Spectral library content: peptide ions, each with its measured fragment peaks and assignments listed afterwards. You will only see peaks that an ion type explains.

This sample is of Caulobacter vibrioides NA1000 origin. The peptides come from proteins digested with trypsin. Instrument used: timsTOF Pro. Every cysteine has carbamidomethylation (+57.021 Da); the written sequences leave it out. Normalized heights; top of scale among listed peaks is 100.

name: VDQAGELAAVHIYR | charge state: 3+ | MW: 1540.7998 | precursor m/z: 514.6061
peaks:
[829.471] 100 y(7)
[588.324] 100 y(4)
[758.433] 98 y(6)
[1128.617] 57 y(10)
[687.392] 53 y(5)
[942.550] 48 y(8)
[1199.652] 35 y(11)
[451.266] 27 y(3)
[338.180] 21 y(2)
[1442.735] 20 y(13)
[656.349] 11 y(12)-NH3++ iso1
[258.106] 10 int AGE
[1309.712] 10 y(12)-H2O
[343.163] 9 b(3)
[1425.718] 9 y(13)-NH3
[812.440] 9 y(7)-NH3
[655.851] 8 y(12)-NH3++
[1071.605] 7 y(9)
[321.155] 6 y(2)-NH3
[294.666] 6 y(4)++
[244.091] 5 int DQ
Conf.: confident

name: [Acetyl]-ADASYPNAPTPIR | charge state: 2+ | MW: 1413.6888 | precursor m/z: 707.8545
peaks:
[865.488] 100 y(8)
[369.140] 31 b(4)-H2O
[583.359] 16 y(5)
[532.206] 15 b(5)-H2O
[1028.553] 13 y(9)
[1097.559] 9 y(10)-H2O
[387.154] 9 b(4)
[300.119] 8 b(3)
[654.392] 7 y(6)
[514.783] 7 y(9)++
[229.081] 5 b(2)
[272.127] 5 a(3)
[1115.594] 4 y(10)
Conf.: confident

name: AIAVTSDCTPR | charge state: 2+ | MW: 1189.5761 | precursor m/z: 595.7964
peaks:
[836.356] 100 y(7)
[1006.461] 49 y(9)
[735.308] 42 y(6)
[935.424] 28 y(8)
[256.164] 17 b(3)
[533.250] 13 y(4)
[648.276] 13 y(5)
[988.452] 8 y(9)-H2O
[818.341] 4 y(7)-H2O
[373.220] 4 y(3)
[355.233] 4 b(4)
[272.170] 3 y(2)
[327.237] 3 a(4)
[717.292] 3 y(6)-H2O
[459.210] 2 y(8)-H2O++
[917.414] 2 y(8)-H2O
[456.284] 2 b(5)
[468.216] 1 y(8)++
[255.144] 1 y(2)-NH3
[438.270] 1 b(5)-H2O
[356.193] 1 y(3)-NH3
Conf.: confident

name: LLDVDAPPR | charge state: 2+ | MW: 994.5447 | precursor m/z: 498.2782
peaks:
[555.288] 100 y(5)
[769.383] 100 y(7)
[440.262] 90 y(4)
[654.357] 37 y(6)
[369.223] 33 y(3)
[342.201] 31 b(3)
[882.460] 6 y(8)
[351.212] 5 y(3)-H2O
[272.170] 5 y(2)
Conf.: confident